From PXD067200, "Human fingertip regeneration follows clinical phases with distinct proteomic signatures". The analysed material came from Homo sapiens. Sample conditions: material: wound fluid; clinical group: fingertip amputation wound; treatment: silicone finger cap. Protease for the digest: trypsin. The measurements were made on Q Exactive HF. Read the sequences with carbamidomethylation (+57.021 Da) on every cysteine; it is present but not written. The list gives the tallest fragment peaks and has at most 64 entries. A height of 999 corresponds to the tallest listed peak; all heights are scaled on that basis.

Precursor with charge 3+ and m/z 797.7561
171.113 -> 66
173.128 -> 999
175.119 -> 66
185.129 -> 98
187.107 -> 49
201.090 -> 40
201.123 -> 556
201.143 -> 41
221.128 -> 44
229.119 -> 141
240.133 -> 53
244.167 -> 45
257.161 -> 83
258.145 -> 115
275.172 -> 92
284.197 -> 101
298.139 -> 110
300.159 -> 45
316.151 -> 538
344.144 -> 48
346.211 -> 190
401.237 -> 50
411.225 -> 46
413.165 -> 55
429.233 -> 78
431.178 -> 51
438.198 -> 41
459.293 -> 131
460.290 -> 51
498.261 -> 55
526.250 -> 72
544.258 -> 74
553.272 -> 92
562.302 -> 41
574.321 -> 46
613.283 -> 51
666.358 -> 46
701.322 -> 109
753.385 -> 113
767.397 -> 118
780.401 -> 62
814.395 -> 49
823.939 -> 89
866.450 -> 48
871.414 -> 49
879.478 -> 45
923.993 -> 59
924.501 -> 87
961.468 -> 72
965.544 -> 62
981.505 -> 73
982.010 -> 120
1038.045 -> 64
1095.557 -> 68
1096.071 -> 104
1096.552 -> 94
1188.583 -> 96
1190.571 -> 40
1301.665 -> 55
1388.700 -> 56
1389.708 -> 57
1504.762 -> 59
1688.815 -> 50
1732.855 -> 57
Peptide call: SLDLDSIIAEVK[+42.0470]AQYEDIAQK 35%
Labelled peaks:
a2: 173.128
IA internal: 185.129
b2: 201.123
LD internal: 229.119
y2-H2O: 257.161
y2-NH3: 258.145
y2: 275.172
b3-H2O: 298.139
b3: 316.151
DLD internal: 344.144
y3: 346.211
a4: 401.237
b4-H2O: 411.225
b4: 429.233
DLDS internal: 431.178
y4: 459.293
b5-H2O: 526.250
b5: 544.258
y5: 574.321
b6-H2O: 613.283
y16++: 924.501
y17++: 982.010
y19++: 1096.071